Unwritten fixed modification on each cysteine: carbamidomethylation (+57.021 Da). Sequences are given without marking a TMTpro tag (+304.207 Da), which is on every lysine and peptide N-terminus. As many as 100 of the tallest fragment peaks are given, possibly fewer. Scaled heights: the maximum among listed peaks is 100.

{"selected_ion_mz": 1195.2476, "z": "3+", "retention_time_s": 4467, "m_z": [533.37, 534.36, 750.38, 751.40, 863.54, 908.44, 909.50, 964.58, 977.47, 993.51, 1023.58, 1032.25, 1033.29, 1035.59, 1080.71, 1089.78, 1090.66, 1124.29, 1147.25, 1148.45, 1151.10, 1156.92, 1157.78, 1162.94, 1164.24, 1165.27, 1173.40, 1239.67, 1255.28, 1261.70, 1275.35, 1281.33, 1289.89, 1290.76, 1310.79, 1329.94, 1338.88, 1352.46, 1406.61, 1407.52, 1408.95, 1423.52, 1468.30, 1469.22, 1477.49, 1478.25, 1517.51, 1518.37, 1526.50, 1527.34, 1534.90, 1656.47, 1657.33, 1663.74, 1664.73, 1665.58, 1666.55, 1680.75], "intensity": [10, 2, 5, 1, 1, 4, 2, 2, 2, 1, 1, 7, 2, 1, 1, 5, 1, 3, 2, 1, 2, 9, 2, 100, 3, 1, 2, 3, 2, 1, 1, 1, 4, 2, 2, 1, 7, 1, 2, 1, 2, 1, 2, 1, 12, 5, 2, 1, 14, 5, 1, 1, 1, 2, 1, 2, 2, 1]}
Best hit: LDPYDS(ph)SEDDKEYVGFATLPNQVHR
Assignment confidence: more likely than not
Not ruled out: LDPYDSS(ph)EDDKEYVGFATLPNQVHR (less likely)
Protein: Septin-4 (SEPTIN4, O43236)
Observed mass: 3582.721 Da
Assignments, assuming the first:
mz,ion
533.37,b2
534.36,b2+i
750.38,y6
751.40,y6+i
908.44,b5
909.50,b5+i
1032.25,y15²⁺
1089.78,y16²⁺
1124.29,b14-H3PO4²⁺
1162.94,precursor-H3PO4³⁺
1164.24,b14-H2O²⁺
1239.67,y11
1255.28,y19²⁺
1289.89,y20-H3PO4²⁺
1477.49,y23-H3PO4²⁺ or y22²⁺
1526.50,y23²⁺

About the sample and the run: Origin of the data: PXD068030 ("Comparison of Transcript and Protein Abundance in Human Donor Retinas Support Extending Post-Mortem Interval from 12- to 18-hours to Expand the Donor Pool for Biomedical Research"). The sample analysed here came from Homo sapiens. Recorded for this sample: material: retina (macular punch inferior to fovea); mixed in multiplex: post-mortem interval 12 h and 18 h, 7 donors; fraction: high pH fraction 23% acetonitrile. Protease for the digest: trypsin. MS/MS on Orbitrap Eclipse, fragmentation by CID. Fragment m/z values are accurate only to about 0.5.